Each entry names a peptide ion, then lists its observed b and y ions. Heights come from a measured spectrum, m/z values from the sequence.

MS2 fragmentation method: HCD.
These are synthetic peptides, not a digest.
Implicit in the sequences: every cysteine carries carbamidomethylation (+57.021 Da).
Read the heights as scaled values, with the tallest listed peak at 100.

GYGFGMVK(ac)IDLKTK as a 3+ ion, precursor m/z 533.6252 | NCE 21
221.092	8	b2+
278.114	3	b3+
493.816	1	y8++
559.336	1	y9++
587.847	14	y10++
661.381	9	y11++
689.892	100	y12++
717.451	1	y6+
887.556	1	y7+

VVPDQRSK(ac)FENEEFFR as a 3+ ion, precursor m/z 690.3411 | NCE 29
175.119	3	y1+
199.144	13	b2+
322.187	2	y2+
469.256	5	y3+
598.298	7	y4+
727.341	5	y5+
765.870	2	y11++
829.900	35	y12++
841.384	9	y6+
887.413	13	y13++
935.940	100	y14++
970.427	4	y7+
985.474	1	y15++
1117.495	3	y8+

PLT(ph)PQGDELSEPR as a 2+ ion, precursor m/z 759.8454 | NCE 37
175.119	14	y1+
211.144	26	b2+
272.172	96	y2+
392.158	34	b3+
401.214	5	y3+
488.246	16	y4+
564.270	18	y10++
601.330	14	y5+
730.373	29	y6+
845.400	9	y7+
902.421	58	y8+
1030.480	30	y9+
1127.533	100	y10+

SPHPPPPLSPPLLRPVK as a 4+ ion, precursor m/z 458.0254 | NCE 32
147.113	9	y1+
167.117	2	y4+++
185.092	9	b2+
258.632	11	b5++
307.158	45	b6++
307.208	11	y8+++
322.151	7	b3+
343.234	4	y3+
355.685	20	b7++
411.782	47	y7++
412.227	3	b8++
419.204	12	b4+
455.743	2	b9++
460.308	100	y8++
499.335	4	y4+
503.824	10	y9++
516.257	42	b5+
560.366	2	y10++
608.892	8	y11++
612.419	14	y5+
613.309	8	b6+
657.419	2	y12++
725.503	13	y6+
822.556	58	y7+
910.478	2	b9+
919.609	8	y8+
1006.641	4	y9+

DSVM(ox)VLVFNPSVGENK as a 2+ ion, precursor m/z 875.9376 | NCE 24
147.113	2	y1+
261.156	8	y2+
302.135	8	b3+
390.198	2	y3+
447.220	29	y4+
449.170	40	b4+
546.288	9	y5+
548.238	40	b5+
633.320	9	y6+
661.323	39	b6+
725.374	14	y13++
730.373	54	y7+
760.391	27	b7+
774.908	3	y14++
844.416	50	y8+
907.459	12	b8+
991.484	100	y9+
1021.502	8	b9+
1090.553	70	y10+
1203.637	59	y11+
1302.705	18	y12+
1304.656	2	b12+
1449.741	4	y13+

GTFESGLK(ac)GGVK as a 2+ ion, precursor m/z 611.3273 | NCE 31
147.113	7	y1+
159.076	7	b2+
303.203	4	y3+
306.145	3	b3+
360.224	27	y4+
394.237	5	y8++
435.187	3	b4+
530.330	19	y5+
532.293	6	y10++
643.414	9	y6+
700.435	42	y7+
787.467	100	y8+
916.510	45	y9+
1063.578	17	y10+

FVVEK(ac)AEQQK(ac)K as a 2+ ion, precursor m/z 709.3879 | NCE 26
147.113	24	y1+
247.144	100	b2+
317.218	23	y2+
346.213	25	b3+
445.277	17	y3+
472.264	21	y7++
475.255	14	b4+
536.785	14	y8++
573.336	23	y4+
586.320	70	y9++
635.854	4	y10++
636.335	1	b10++
645.361	17	b5+
702.378	43	y5+
716.398	10	b6+
773.415	94	y6+
845.440	8	b7+
943.521	67	y7+
973.499	6	b8+
1072.563	83	y8+
1101.557	5	b9+
1171.632	99	y9+
1270.700	1	y10+
1271.663	10	b10+

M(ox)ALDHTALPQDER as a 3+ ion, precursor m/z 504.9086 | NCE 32
175.119	9	y1+
219.080	5	b2+
292.628	2	b5++
304.162	48	y2+
322.654	46	y5++
332.164	2	b3+
343.152	9	b6++
378.671	5	b7++
379.196	2	y6++
419.188	11	y3+
447.191	1	b4+
533.767	2	y9++
547.247	16	y4+
584.250	4	b5+
591.281	3	y10++
644.300	100	y5+
647.823	1	y11++
683.341	2	y12++
685.297	3	b6+
756.334	14	b7+
757.384	12	y6+
828.421	13	y7+
869.419	5	b8+
929.469	6	y8+